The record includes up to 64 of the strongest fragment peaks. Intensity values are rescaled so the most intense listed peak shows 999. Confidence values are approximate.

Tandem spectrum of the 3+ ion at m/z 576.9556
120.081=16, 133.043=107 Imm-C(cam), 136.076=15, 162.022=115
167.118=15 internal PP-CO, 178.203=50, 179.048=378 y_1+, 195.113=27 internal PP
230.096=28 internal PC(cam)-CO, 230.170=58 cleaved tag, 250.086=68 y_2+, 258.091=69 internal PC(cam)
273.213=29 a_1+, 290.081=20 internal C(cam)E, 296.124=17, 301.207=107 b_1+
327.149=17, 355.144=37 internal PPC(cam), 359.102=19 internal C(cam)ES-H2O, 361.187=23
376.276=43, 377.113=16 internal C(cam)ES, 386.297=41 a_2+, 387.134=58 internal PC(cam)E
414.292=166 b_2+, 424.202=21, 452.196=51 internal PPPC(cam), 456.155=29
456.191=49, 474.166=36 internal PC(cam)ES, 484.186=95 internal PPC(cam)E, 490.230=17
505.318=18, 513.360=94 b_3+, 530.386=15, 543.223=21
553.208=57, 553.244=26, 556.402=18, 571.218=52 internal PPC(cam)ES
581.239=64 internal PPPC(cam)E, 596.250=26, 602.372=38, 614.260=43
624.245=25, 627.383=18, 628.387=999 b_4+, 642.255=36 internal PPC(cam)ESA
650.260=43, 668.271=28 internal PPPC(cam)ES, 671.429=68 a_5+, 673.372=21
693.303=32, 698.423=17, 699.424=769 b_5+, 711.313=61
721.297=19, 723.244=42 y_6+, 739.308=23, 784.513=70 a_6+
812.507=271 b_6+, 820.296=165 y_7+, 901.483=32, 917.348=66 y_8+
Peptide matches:
1) (tmt)-AIVDALPPPC(cam)ESAC(cam) (99%)
Formula: C71[13C]4H122N17[15N]O24S2
Monoisotopic mass: 1727.8425 Da
Precursor mass error: +1.4 ppm
Matched intensity: 81%
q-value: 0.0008
From protein: Inorganic pyrophosphatase (Ppa1, Q9D819)
Organism: Mus musculus
Residues the ladder does not order: P9-S12

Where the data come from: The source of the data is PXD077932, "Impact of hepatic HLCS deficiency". The sample was prepared from Mus musculus. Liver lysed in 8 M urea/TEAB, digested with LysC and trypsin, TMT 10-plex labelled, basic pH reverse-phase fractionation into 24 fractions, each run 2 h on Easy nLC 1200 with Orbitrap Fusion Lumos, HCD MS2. Conditions of this sample: run type: fraction series; material: liver; genotype: Hlcs floxed; time: 24 h fasted; tmt mix: eGFP-injected control and iCre-injected Hlcs liver knockout; fraction: 14. enzyme=trypsin. Fragmentation was carried out by HCD, with Orbitrap Fusion Lumos as the instrument.